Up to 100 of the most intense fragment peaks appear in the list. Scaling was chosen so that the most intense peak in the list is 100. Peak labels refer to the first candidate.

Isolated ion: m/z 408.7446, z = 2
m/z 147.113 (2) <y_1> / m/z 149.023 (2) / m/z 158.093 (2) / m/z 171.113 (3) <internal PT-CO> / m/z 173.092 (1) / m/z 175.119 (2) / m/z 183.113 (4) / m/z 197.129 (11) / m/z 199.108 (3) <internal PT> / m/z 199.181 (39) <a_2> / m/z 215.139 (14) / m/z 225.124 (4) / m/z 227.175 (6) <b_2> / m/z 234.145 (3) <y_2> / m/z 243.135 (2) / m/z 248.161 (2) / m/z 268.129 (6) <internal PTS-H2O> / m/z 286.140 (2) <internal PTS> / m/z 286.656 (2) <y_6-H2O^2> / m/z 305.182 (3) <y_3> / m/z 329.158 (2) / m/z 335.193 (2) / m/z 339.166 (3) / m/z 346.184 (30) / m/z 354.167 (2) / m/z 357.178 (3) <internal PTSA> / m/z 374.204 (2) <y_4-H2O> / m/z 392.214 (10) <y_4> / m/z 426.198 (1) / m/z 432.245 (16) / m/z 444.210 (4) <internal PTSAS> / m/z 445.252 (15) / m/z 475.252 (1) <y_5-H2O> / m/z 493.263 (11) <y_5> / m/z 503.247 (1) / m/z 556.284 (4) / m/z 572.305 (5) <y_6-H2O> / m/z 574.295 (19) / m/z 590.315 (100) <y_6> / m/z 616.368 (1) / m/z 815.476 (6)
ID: IIPTSASK
ID confidence: almost certain, 99%
Mods: none; Theoretical neutral mass: 815.4753 Da; Precursor error: -0.8 ppm; Share of listed intensity explained: 58%; Bond coverage: 6 of 7; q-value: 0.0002; Taxon: Mus musculus; Precursor neutral mass: 815.475 Da

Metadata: Sample origin: Mus musculus. The proteins were cleaved with trypsin. Instrument: Q Exactive HF. Multiply charged fragments may be listed at their singly charged m/z, since the data were charge-deconvoluted.